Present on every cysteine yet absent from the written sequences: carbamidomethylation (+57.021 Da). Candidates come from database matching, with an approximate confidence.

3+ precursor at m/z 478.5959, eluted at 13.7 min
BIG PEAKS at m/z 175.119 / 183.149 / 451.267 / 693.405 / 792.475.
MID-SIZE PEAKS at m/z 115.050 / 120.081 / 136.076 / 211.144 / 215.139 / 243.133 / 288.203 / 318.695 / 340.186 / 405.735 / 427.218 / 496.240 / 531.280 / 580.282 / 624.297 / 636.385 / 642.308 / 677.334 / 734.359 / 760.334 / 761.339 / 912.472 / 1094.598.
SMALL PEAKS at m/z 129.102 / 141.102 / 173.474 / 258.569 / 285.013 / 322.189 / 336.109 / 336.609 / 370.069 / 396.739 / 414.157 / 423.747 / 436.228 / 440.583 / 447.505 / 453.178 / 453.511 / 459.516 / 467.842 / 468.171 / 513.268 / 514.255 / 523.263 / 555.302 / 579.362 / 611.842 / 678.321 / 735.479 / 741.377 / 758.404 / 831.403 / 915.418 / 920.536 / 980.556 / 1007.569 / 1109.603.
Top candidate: PLESSQVK[+114.0429]YLR - confident
Modifications: a diglycine remnant of ubiquitin on K8; Monoisotopic mass: 1432.7674 Da; Explained intensity: 57%; Taxon: Mus musculus
What each peak is: imm. Y (136.076); y_1 (175.119); a_2 (183.149); b_2 (211.144); int(LE-CO) (215.139); int(LE) (243.133); y_2 (288.203); b_3 (340.186); y_5++ (396.739); b_4 (427.218); y_3 (451.267); b_5-H2O (496.240); b_5 (514.255); b_6-H2O (624.297); b_6 (642.308); y_4 (693.405); b_7 (741.377); y_5 (792.475); y_6 (920.536); y_7 (1007.569); y_8 (1094.598)

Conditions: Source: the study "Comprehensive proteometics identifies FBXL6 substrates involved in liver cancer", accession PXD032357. The sample material stems from Mus musculus. The sample: material: liver tissue; health: normal tissue. Proteolysis was carried out with trypsin. Instrument: Orbitrap Fusion (fragmentation by HCD).